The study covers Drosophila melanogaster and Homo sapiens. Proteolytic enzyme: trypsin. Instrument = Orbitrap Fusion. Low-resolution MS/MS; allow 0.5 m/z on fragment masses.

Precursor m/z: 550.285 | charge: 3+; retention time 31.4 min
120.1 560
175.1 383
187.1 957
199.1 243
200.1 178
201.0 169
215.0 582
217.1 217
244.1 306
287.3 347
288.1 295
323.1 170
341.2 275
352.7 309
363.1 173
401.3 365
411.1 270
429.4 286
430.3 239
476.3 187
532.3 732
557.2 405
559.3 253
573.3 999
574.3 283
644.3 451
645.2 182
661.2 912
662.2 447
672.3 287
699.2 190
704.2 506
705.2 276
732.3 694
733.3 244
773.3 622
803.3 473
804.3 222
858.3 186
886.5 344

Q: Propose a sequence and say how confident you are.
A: QVLMSASEAAEMILR
P(correct): 0.99
Other contenders: n/a

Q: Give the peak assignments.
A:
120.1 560 ?
175.1 383 y(1)
187.1 957 ?
199.1 243 ?
200.1 178 ?
201.0 169 ?
215.0 582 ?
217.1 217 ?
244.1 306 ?
287.3 347 ?
288.1 295 y(2)
323.1 170 b(3)-H2O
341.2 275 b(3)
352.7 309 ?
363.1 173 ?
401.3 365 y(3)
411.1 270 ?
429.4 286 ?
430.3 239 ?
476.3 187 ?
532.3 732 y(4)
557.2 405 ?
559.3 253 b(5)
573.3 999 ?
574.3 283 ?
644.3 451 ?
645.2 182 ?
661.2 912 y(5)
662.2 447 y(5) isotope
672.3 287 b(13)-H2O++
699.2 190 ?
704.2 506 ?
705.2 276 ?
732.3 694 y(6)
733.3 244 y(6) isotope
773.3 622 ?
803.3 473 y(7)
804.3 222 y(7) isotope
858.3 186 ?
886.5 344 ?

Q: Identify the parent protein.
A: T-complex protein 1 subunit beta (CCT2, Q9W392, Drosophila melanogaster), residues 502 to 516.

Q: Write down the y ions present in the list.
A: y1, y2, y3, y4, y5, y6 and y7.

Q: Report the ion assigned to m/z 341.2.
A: That peak, m/z 341.2, is b(3): the first 3 residues (QVL), charge 1+.

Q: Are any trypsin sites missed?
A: No, none.